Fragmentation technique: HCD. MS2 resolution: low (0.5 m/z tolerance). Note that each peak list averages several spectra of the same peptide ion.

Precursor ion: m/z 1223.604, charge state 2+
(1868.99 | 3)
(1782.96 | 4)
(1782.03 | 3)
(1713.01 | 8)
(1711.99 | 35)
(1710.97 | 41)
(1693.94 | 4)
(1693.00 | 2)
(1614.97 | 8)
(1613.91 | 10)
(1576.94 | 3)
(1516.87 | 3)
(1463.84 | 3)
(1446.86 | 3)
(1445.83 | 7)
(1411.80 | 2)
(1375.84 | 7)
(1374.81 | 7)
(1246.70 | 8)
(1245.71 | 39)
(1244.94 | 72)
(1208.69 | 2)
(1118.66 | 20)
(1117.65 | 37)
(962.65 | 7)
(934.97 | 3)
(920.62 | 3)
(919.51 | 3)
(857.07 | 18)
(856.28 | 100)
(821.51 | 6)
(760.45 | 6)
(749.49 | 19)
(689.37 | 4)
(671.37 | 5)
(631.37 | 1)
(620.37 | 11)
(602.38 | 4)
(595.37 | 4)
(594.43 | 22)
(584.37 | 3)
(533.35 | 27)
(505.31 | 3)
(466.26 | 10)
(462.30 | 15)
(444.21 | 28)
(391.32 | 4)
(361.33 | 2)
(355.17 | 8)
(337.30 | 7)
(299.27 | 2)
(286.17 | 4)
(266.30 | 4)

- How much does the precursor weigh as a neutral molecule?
  The neutral mass is 2445.193 Da, from (m/z − 1.00728) × 2.

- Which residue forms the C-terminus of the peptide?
  R, that is, arginine.

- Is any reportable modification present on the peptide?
  No, none.

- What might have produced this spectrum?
  SSSSAASSAPPAAEKPTVAPFGSWR (prob. 99%)

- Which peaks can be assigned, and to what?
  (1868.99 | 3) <y_18>
(1782.96 | 4) <y_17 13C>
(1782.03 | 3) <y_17>
(1713.01 | 8) <?>
(1711.99 | 35) <y_16 13C>
(1710.97 | 41) <y_16>
(1693.94 | 4) <y_16-NH3>
(1693.00 | 2) <y_16-H2O>
(1614.97 | 8) <y_15 13C>
(1613.91 | 10) <y_15>
(1576.94 | 3) <?>
(1516.87 | 3) <y_14>
(1463.84 | 3) <?>
(1446.86 | 3) <y_13 13C>
(1445.83 | 7) <y_13>
(1411.80 | 2) <?>
(1375.84 | 7) <y_12 13C>
(1374.81 | 7) <y_12>
(1246.70 | 8) <?>
(1245.71 | 39) <?>
(1244.94 | 72) <?>
(1208.69 | 2) <?>
(1118.66 | 20) <y_10 13C>
(1117.65 | 37) <y_10>
(962.65 | 7) <?>
(934.97 | 3) <y_18++>
(920.62 | 3) <?>
(919.51 | 3) <y_8>
(857.07 | 18) <?>
(856.28 | 100) <y_16++>
(821.51 | 6) <?>
(760.45 | 6) <?>
(749.49 | 19) <y_6>
(689.37 | 4) <?>
(671.37 | 5) <?>
(631.37 | 1) <?>
(620.37 | 11) <?>
(602.38 | 4) <?>
(595.37 | 4) <?>
(594.43 | 22) <?>
(584.37 | 3) <?>
(533.35 | 27) <?>
(505.31 | 3) <y_4>
(466.26 | 10) <?>
(462.30 | 15) <?>
(444.21 | 28) <?>
(391.32 | 4) <?>
(361.33 | 2) <y_2>
(355.17 | 8) <?>
(337.30 | 7) <?>
(299.27 | 2) <?>
(286.17 | 4) <?>
(266.30 | 4) <?>

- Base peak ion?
  The ion at m/z 856.28 is y_16++, corresponding to the last 16 residues (PPAAEKPTVAPFGSWR), charge 2+.

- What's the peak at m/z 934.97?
  The signal at m/z 934.97 corresponds to y_18++, namely the last 18 residues (SAPPAAEKPTVAPFGSWR), charge 2+.

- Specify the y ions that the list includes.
  y2, y4, y6, y8, y10, y12, y13, y14, y15, y16, y17 and y18.